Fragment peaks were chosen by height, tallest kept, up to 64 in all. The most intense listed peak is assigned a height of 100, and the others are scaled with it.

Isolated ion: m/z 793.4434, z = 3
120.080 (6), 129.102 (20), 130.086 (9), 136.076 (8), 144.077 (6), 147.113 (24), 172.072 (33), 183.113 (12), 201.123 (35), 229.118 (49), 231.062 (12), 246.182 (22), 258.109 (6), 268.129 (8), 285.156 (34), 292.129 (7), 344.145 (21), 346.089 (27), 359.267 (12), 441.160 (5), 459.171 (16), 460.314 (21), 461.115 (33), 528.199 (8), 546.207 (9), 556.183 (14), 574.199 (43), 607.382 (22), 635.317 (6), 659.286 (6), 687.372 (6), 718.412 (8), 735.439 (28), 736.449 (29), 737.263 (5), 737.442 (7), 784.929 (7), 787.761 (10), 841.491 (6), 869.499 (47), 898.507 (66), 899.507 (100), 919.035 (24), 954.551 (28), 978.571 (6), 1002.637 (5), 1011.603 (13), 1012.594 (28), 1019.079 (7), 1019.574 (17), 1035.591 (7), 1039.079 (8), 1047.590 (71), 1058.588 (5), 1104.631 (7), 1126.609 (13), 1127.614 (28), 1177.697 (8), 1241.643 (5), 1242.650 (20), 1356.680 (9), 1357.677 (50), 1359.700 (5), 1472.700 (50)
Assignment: NGLGEAVGINYIAKKDIQSFIK (90%)
Mods: none; Formula: C108H176N28O32; Backbone bonds with an ion: 10 of 21; Organism: Cellulophaga lytica
Identified fragments:
120.080 6 F immonium
129.102 20 y1-H2O
130.086 9 y1-NH3
136.076 8 Y immonium
144.077 6 a2
147.113 24 y1
172.072 33 b2
183.113 12 ?
201.123 35 ?
229.118 49 ?
231.062 12 ?
246.182 22 ?
258.109 6 int GEA
268.129 8 b3-NH3
285.156 34 b3
292.129 7 ?
344.145 21 ?
346.089 27 ?
359.267 12 ?
441.160 5 ?
459.171 16 ?
460.314 21 ?
461.115 33 ?
528.199 8 ?
546.207 9 ?
556.183 14 ?
574.199 43 ?
607.382 22 ?
635.317 6 ?
659.286 6 ?
687.372 6 ?
718.412 8 y6-NH3
735.439 28 y6
736.449 29 ?
737.263 5 ?
737.442 7 ?
784.929 7 ?
787.761 10 prec-NH3^3+
841.491 6 ?
869.499 47 y15^2+
898.507 66 ?
899.507 100 ?
919.035 24 y16^2+
954.551 28 y17^2+
978.571 6 y8
1002.637 5 ?
1011.603 13 ?
1012.594 28 ?
1019.079 7 y18^2+
1019.574 17 y18^2+ iso1
1035.591 7 ?
1039.079 8 y19-NH3^2+
1047.590 71 y19^2+
1058.588 5 ?
1104.631 7 ?
1126.609 13 ?
1127.614 28 ?
1177.697 8 y10
1241.643 5 ?
1242.650 20 ?
1356.680 9 ?
1357.677 50 ?
1359.700 5 ?
1472.700 50 ?

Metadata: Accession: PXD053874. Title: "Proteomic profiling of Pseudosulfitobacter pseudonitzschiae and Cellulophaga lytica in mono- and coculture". Organisms in this study: Cellulophaga lytica and Pseudosulfitobacter pseudonitzschiae. Sample conditions: material: cells from agar colonies; medium: RMAR agar (1.2% agar). Peptides were generated by digestion with trypsin. For these measurements the instrument was Orbitrap Exploris 480 and fragmentation was done by HCD.